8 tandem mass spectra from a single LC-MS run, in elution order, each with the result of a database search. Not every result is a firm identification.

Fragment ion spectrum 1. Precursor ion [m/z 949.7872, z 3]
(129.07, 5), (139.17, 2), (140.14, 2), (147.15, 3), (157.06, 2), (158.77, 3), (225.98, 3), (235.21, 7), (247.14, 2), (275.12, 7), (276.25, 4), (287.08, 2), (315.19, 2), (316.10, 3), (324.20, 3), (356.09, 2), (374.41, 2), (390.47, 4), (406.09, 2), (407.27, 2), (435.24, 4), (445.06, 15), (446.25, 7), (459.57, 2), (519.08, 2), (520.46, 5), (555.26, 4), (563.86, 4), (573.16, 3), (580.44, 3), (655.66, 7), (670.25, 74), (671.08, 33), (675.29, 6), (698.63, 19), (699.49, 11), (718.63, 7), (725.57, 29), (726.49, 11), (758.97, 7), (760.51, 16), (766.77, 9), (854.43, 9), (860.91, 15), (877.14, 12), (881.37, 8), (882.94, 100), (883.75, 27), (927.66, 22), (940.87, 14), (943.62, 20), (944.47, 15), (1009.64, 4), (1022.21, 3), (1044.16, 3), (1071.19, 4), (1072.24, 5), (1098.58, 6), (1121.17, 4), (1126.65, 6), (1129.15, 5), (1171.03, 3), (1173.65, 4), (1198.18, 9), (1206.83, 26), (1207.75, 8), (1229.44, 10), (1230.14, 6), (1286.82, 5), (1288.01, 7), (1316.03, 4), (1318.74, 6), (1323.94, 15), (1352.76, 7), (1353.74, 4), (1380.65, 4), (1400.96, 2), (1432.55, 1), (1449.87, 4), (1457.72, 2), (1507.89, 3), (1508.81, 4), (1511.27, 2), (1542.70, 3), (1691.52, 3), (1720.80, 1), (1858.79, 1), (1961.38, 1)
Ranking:
#1 AEPHSEDDSRDASPPEPASPTIGLDKK picked at isotope +1 (prob. 0.99)
Annotated peaks:
y25^3	882.94
y14^2 or b21^3	725.57
y23^2	1206.83
precursor-H2O^3	943.62
y25^2	1323.94
b16^2	860.91
y25-H2O^3 or y25-NH3^3	877.14
b24^2	1229.44
y8-NH3	854.43
b8	881.37
y13	1352.76
y2	275.12
y21^2	1098.58
y11	1126.65
b25^2	1286.82
y1-H2O	129.07
y13 13C	1353.74
y14	1449.87
y11^2	563.86
b4	435.24
y1	147.15
b16	1720.80

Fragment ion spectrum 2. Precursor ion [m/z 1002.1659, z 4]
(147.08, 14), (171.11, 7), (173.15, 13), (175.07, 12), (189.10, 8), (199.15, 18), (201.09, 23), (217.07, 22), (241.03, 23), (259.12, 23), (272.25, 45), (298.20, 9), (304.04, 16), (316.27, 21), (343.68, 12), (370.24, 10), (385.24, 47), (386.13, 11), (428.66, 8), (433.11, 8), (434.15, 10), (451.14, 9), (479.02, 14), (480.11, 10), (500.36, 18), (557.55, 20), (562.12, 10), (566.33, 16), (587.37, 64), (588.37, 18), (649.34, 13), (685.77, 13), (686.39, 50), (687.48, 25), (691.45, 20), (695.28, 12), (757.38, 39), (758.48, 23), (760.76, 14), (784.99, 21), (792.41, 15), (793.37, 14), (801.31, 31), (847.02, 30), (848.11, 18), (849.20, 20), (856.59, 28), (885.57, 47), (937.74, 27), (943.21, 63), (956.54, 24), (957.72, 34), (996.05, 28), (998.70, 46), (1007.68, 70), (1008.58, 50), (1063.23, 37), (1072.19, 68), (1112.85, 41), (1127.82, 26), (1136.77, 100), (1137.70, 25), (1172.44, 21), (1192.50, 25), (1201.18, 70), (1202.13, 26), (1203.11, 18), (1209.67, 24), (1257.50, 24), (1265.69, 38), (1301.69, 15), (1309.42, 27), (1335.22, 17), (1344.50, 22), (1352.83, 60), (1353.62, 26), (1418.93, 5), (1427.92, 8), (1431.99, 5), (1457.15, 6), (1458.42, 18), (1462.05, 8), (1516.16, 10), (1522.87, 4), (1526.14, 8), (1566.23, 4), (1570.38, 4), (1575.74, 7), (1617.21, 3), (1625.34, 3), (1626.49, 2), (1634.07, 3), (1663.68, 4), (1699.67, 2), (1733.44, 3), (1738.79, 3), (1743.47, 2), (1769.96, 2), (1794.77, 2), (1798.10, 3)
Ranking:
#1 VTDYSSSSEESESSEEEEEDGESETHDGTVAVSDIPR picked at isotope +1 (prob. 0.99)
Annotated peaks:
y21^2	1136.77
y22^2	1201.18
y19^2	1007.68
y20^2	1072.19
y5	587.37
y18^2	943.21
y25^2	1352.83
y6	686.39
y3	385.24
y17^2	885.57
y19-H2O^2	998.70
y2	272.25
y7	757.38
y23^2	1265.69
y20-H2O^2	1063.23
y9	957.72
y22^3	801.31
y8	856.59
y24^2	1309.42
y6 13C	687.48
b9	956.54
b2	201.09
y7 13C	758.48
b11	1172.44
b3	316.27
y4	500.36
y5 13C	588.37
b5	566.33
b12	1301.69
y15^2	792.41
a2	173.15
y1	175.07
y6^2	343.68
y3 13C	386.13
b3-H2O	298.20
b29-H2O^2	1566.23
y17	1769.96

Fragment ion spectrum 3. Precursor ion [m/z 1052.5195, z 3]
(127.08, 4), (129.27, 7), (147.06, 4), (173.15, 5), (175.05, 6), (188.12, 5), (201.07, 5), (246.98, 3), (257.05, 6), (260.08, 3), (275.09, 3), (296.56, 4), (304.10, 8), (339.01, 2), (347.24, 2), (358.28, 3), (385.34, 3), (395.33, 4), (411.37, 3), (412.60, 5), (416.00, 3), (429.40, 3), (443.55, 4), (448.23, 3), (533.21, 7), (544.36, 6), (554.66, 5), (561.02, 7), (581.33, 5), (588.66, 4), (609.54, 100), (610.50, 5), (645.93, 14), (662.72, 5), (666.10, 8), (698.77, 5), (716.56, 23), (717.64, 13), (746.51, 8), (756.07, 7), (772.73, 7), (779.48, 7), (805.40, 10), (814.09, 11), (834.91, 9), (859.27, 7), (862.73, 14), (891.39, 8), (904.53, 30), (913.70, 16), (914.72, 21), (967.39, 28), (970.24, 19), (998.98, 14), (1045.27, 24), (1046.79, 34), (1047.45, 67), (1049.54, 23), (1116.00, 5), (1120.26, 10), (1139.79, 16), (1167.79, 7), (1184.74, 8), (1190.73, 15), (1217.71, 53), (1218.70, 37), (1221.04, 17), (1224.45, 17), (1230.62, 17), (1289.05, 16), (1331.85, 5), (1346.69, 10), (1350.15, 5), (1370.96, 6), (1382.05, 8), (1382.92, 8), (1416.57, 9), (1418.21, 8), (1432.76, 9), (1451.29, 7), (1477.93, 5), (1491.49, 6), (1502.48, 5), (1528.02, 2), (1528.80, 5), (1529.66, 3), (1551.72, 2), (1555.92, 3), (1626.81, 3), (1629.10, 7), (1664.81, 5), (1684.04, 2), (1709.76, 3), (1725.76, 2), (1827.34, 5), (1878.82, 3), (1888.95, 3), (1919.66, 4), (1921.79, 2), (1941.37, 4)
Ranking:
#1 EQHAN(deam)GALKEGDGGYPVTIPGPHLPVSEER (prob. 0.70)
Annotated peaks:
b18^3 or y11^2	609.54
b21^2	1047.45
y11	1217.71
y11 13C	1218.70
precursor-H2O^3	1046.79
b18-H2O^2	904.53
y6 or y13^2	716.56
b19^2	970.24
b24^2	1221.04
y23^2	1224.45
b18^2	913.70
b17^2	862.73
b13-H2O^2	645.93
b8-NH3 or y15-H2O^2	805.40
y2	304.10
y12^2	666.10
y22^2	1167.79
y10^2	561.02
y1	175.05
b29^2	1491.49
b5	581.33
b15	1528.80
b3	395.33
b4-H2O	448.23
b15 13C	1529.66
b19-NH3	1921.79

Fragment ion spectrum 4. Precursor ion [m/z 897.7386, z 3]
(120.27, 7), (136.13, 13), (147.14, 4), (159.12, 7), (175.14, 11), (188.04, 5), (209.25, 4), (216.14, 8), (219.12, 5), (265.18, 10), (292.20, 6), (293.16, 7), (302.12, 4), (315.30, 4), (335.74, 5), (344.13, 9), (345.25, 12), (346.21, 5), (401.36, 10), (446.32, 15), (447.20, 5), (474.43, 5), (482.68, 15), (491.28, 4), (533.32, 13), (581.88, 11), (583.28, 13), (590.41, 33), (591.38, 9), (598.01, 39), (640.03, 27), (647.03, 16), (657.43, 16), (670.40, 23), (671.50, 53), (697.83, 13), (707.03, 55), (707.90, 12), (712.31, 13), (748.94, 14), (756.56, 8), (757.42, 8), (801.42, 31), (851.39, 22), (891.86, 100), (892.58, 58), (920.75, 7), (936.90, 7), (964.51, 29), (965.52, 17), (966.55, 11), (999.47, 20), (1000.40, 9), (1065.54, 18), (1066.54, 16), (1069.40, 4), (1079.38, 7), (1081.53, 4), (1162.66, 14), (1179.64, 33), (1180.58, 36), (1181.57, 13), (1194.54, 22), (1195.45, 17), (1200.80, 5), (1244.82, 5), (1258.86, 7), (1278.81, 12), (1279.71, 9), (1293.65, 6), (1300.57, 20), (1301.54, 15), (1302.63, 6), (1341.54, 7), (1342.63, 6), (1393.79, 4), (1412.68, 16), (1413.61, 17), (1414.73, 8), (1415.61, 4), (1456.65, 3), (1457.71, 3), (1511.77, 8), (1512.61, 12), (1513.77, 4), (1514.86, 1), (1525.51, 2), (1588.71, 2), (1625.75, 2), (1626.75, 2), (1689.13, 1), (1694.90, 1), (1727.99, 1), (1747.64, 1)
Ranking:
#1 YEEDRSAPMDFAVNTYMSHTGIR picked at isotope +1 (prob. 0.99)
Annotated peaks:
precursor-H2O^3	891.86
b12^2	707.03
b11^2	671.50
b10^2	598.01
y10^2	590.41
y10	1179.64
y7	801.42
y8	964.51
y11^2	640.03
y6	670.40
b7	851.39
b10	1194.54
y18^2	999.47
y9	1065.54
b12 13C	1413.61
y8 13C	965.52
b10 13C	1195.45
b12	1412.68
y4	446.32
y8^2	482.68
y13^2	748.94
y10-NH3	1162.66
Y immonium	136.13
y5	583.28
b12-H2O^2	697.83
y9^2	533.32
y11	1278.81
y3	345.25
y1	175.14
y15^3	581.88
y7^2	401.36
a2	265.18
y11 13C	1279.71
b13	1511.77
b13^2	756.56
b2	293.16
b9	1079.38
b11	1341.54
b22^2	1258.86
y16^2	920.75
y5^2	292.20
b11 13C	1342.63
y4 13C	447.20
y6^2	335.74
b2^2	147.14
b14	1625.75
b14 13C	1626.75

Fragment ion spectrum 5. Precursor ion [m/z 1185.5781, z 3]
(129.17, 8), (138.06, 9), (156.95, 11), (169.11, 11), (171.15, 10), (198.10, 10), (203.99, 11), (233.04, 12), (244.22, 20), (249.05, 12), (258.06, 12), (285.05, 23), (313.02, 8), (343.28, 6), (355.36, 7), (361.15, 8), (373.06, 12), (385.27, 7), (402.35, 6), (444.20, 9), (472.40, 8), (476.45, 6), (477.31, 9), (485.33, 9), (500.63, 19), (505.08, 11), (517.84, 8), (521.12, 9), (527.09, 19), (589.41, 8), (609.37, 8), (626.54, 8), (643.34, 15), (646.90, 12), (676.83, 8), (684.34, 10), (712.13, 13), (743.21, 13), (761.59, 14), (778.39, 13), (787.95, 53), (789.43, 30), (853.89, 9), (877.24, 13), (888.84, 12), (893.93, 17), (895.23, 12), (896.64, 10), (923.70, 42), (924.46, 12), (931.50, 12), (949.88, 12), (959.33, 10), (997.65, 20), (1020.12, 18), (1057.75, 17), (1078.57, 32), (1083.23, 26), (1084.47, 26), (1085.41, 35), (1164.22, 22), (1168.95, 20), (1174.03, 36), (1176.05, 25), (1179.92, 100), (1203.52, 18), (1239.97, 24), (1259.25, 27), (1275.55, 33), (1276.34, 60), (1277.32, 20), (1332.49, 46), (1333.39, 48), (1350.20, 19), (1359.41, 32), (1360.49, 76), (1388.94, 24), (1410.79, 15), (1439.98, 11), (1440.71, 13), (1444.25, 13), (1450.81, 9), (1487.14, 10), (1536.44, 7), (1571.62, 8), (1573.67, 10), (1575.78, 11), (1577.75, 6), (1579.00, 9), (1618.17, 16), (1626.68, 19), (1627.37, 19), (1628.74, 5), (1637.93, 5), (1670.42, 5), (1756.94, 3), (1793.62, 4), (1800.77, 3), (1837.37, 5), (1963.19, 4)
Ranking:
#1 GGTSPYNTLIAESVGFNPSSPPVFN(deam)SPGSYREPK (prob. 0.60)
#2 GGTSPYNTLIAESVGFN(deam)PSSPPVFNSPGSYREPK (prob. 0.20)
The site of the modification is ambiguous.
Annotated peaks for the first candidate:
precursor-H2O^3	1179.92
b27^2	1360.49
y24^2	1276.34
y25^2	1332.49
y17^2	923.70
b22-H2O^2	1078.57
b25-H2O^2	1259.25
y20^2	1083.23
y22^2	1176.05
b28^2	1388.94
b4-H2O	285.05
y2	244.22
y30^2	1626.68
b8	778.39
y3	373.06
y25^3	888.84
y27^2	1439.98
y14	1575.78
b3-H2O	198.10
y1-H2O	129.17
y3-H2O	355.36
b16-NH3	1577.75
y31^2	1670.42

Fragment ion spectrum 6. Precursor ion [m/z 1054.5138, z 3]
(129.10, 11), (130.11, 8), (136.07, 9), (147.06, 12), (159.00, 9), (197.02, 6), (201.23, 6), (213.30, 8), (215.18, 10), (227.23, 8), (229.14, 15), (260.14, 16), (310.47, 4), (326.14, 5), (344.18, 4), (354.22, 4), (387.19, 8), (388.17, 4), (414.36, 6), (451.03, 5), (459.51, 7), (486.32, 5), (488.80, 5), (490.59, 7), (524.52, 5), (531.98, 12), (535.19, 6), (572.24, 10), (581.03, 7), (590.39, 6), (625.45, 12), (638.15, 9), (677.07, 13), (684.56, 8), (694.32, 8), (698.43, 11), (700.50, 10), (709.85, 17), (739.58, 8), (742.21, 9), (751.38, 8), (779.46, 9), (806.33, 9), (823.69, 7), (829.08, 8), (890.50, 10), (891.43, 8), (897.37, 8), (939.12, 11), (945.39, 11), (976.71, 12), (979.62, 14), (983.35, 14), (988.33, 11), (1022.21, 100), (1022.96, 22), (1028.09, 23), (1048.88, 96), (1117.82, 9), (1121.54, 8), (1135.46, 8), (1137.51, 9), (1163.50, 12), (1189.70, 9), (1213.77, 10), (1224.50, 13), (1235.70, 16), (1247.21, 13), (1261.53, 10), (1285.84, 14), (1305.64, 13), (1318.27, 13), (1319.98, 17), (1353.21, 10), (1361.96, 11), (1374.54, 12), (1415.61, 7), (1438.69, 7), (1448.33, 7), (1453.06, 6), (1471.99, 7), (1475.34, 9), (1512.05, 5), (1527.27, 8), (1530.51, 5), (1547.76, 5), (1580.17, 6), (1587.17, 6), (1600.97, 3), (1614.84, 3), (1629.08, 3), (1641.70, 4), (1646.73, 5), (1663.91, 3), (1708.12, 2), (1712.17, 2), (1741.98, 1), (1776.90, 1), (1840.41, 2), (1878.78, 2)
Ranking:
#1 ITELDKDLEEVTMQLQDT(ph)PEKTTYIK (prob. 0.98)
Annotated peaks:
precursor-H3PO4^3	1022.21
precursor-H2O^3	1048.88
b22^2	1319.98
y2	260.14
y8	979.62
b11	1285.84
y24^3	983.35
y11-H3PO4	1305.64
y9-H3PO4^2	531.98
y1	147.06
y5	625.45
y15^2	939.12
y1-H2O	129.10
b5	572.24
b2	215.18
y22^2	1353.21
b6	700.50
y18^2	1117.82
Y immonium	136.07
y8^2	490.59
y9^2	581.03
y4	524.52
b3-H2O	326.14
b3	344.18
b15-NH3	1741.98

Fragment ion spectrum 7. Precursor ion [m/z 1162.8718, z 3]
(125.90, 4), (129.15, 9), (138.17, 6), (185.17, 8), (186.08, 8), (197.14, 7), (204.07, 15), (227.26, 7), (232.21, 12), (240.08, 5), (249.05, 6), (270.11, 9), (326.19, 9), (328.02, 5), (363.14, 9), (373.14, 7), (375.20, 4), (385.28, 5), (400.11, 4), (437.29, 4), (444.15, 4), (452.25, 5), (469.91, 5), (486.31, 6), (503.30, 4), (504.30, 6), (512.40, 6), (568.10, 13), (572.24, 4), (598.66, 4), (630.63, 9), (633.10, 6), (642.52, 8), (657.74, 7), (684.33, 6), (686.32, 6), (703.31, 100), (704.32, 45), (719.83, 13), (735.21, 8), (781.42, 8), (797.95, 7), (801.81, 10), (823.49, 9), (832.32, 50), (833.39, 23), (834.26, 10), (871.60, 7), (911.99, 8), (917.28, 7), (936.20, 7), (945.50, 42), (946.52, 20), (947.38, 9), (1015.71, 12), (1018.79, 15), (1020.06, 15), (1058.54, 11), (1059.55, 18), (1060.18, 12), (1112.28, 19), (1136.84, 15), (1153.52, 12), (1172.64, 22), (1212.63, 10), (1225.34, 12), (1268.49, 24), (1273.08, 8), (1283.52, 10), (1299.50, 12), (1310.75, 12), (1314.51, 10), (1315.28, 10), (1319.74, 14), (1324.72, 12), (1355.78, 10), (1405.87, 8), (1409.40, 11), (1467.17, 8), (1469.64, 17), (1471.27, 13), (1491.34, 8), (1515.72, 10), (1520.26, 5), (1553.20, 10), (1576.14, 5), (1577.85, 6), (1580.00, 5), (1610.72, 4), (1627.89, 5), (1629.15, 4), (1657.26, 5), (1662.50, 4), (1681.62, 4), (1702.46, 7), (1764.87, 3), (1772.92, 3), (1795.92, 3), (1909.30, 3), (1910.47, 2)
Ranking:
#1 KTQQFFDEQMADPDLLEESSSLLEPNEMGR picked at isotope +2 (prob. 0.99)
Annotated peaks:
y6	703.31
y7	832.32
y6 13C	704.32
y8	945.50
y7 13C	833.39
y8 13C	946.52
b12	1469.64
y12	1319.74
y2	232.21
y9	1058.54
b10	1283.52
b27-NH3^2 or b27-H2O^2	1553.20
y3	363.14
y26-H2O^2	1491.34
b10^2	642.52
b4	486.31
y6-NH3	686.32
y14	1577.85
b14	1681.62

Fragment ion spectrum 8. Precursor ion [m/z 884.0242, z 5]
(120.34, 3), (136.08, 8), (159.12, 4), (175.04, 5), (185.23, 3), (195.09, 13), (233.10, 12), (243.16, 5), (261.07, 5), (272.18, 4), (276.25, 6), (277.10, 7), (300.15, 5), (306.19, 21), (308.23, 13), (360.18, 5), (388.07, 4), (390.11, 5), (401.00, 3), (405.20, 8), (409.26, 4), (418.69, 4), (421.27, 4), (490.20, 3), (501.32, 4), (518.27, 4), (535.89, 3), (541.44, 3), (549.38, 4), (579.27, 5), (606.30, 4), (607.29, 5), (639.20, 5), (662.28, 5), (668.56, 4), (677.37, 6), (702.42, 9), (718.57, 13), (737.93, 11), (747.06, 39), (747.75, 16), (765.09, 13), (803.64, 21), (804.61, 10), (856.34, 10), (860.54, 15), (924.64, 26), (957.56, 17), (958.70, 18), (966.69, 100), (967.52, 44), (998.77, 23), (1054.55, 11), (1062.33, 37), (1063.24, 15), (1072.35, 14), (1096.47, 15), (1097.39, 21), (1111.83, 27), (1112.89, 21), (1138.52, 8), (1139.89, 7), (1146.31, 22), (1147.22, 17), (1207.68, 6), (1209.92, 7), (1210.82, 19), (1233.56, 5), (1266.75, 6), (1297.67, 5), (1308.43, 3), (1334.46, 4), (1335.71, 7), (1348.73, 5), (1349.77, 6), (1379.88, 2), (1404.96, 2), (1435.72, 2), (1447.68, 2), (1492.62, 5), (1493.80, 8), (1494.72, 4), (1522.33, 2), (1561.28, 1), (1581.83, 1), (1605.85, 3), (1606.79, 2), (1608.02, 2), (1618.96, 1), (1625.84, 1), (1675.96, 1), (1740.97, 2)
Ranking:
#1 GHITGLTGVMEFREDSSNPYVQFEILGTTYSETFGKDMR picked at isotope +3 (prob. 0.90)
#2 GHITGLTGVMEFREDSSN(deam)PYVQFEILGTTYSETFGKDMR picked at isotope +2 (prob. 0.05)
The extra dalton could be deamidation or an isotope peak.
Annotated peaks for the first candidate:
b18^2	966.69
y13^2	747.06
y18^2	1062.33
y19^2	1111.83
y16^2	924.64
b21^2	1146.31
y2	306.19
y14^2	803.64
b18-H2O^2	957.56
b11 or b20^2	1096.47
b3	308.23
y12^2	718.57
b14^2	765.09
b2	195.09
b23^3	856.34
Y immonium	136.08
y1	175.04
y10	1233.56
b6	579.27
y13	1492.62
y5	606.30
y4	549.38
b4	409.26
y3	421.27
y9^2	535.89
y14	1605.85
y14 13C	1606.79
y12	1435.72
b15-H2O	1625.84

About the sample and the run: In terms of species, the sample is from Mus musculus. The study maps proteins that bind the glutamate receptor delta-1 (GluD1) at developing synapses, to explain how it organises inhibitory synapses. GluD1 was immunoprecipitated from synaptic membrane fractions of postnatal day 15 mouse brains in three independent replicates, each compared with a control pull-down using total rabbit IgG. Conditions of this sample: strain: Swiss; material: brain synaptic membrane fraction; time: postnatal day 15; extract: immunoprecipitation, on-bead tryptic digest. Proteolysis: trypsin. Run on Orbitrap Fusion Lumos, fragmented with HCD. Low-resolution MS/MS; allow 0.5 m/z on fragment masses.